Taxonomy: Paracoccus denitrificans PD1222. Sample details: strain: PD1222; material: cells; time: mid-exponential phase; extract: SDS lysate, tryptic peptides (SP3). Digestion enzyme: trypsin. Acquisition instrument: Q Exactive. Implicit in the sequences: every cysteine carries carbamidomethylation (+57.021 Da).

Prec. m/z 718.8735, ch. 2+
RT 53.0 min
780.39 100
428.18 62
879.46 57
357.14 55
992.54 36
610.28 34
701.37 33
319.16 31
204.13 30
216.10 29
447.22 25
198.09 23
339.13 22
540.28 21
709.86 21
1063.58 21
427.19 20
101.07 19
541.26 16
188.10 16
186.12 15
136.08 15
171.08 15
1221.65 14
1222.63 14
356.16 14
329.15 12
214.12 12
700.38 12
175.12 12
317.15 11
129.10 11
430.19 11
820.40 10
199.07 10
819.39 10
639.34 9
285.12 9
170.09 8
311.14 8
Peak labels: 204.13 -> y2 +GK, 319.16 -> y3 +D, 447.22 -> y4 +Q, 610.28 -> y5 +Y, 780.39 -> y7 +GL, 879.46 -> y8 +V, 992.54 -> y9 +L, 1063.58 -> y10 +A, 1221.65 -> y12 +SA, 216.10 -> b2 +QS, 129.10 -> y1-H2O, 186.12 -> y2-H2O, 430.19 -> y4-NH3, 198.09 -> b2-H2O, 199.07 -> b2-NH3, 285.12 -> b3-H2O, 356.16 -> b4-H2O, 357.14 -> b4-NH3, 427.19 -> b5-H2O, 428.18 -> b5-NH3, 540.28 -> b6-H2O, 541.26 -> b6-NH3, 639.34 -> b7-H2O, 101.07 -> a1, 188.10 -> a2, 709.86 -> precursor-H2O++, 317.15 -> int. SSAA, 136.08 -> imm. Y
Putative peptide: QSSAALVGLYQDGK [secure]
Mods: none | Formula: C62H101N17O22 | Bonds covered: 9 of 13 | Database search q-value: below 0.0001 | Source protein: Polyamine ABC trasnporter, periplasmic polyamine-binding protein (Pden_2151, A1B3Z9) | Position in protein: 304-317 | Stretches of unproven order: Q1-S2, S3-A4, G8-L9, G13-K14